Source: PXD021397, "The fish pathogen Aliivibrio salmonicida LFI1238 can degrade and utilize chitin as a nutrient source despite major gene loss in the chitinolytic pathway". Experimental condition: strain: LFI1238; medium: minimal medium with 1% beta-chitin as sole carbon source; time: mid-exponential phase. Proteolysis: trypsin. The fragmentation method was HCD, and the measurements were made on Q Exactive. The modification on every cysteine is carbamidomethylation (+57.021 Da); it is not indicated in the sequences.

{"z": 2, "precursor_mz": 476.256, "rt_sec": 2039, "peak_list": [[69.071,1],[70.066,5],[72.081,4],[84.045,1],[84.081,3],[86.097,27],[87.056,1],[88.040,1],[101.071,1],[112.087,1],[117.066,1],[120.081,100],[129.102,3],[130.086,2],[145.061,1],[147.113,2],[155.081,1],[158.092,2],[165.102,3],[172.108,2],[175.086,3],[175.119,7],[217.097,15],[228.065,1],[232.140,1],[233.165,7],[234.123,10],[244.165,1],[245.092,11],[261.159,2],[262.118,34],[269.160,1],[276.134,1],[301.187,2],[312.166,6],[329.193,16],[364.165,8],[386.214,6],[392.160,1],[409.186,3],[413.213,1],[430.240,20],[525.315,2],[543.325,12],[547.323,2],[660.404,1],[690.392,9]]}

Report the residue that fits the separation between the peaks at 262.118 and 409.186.
Gap of 147.068 observed, consistent with residue mass 147.068 for phenylalanine (F).

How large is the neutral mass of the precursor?
950.497 Da, found by subtracting 1.00728 from the m/z and multiplying the difference by 2.

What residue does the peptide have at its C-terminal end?
It is arginine (R).

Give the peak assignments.
175.12 is y1 +R; 232.14 is y2 +G; 329.19 is y3 +P; 430.24 is y4 +T; 543.33 is y5 +L; 690.39 is y6 +F; 262.12 is b2 +FN; 409.19 is b3 +F; 158.09 is y1-NH3; 312.17 is y3-NH3; 413.21 is y4-NH3; 525.32 is y5-H2O; 245.09 is b2-NH3; 392.16 is b3-NH3; 234.12 is a2; 155.08 is int(PG); 233.17 is int(FL-CO); 261.16 is int(FL); 70.07 is P immonium; 86.10 is L/I immonium; 87.06 is N immonium; 112.09 is R-NH3 immonium; 120.08 is F immonium

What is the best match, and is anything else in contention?
FNFLTPGR, 0.99

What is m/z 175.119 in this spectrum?
The peak at m/z 175.119 is y1: the last residue (R), charge 1+.

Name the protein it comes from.
PTS system permease for N-acetylglucosamine and glucose (nagE, B6ERZ1), residues 385 to 392.

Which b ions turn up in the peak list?
b2 and b3.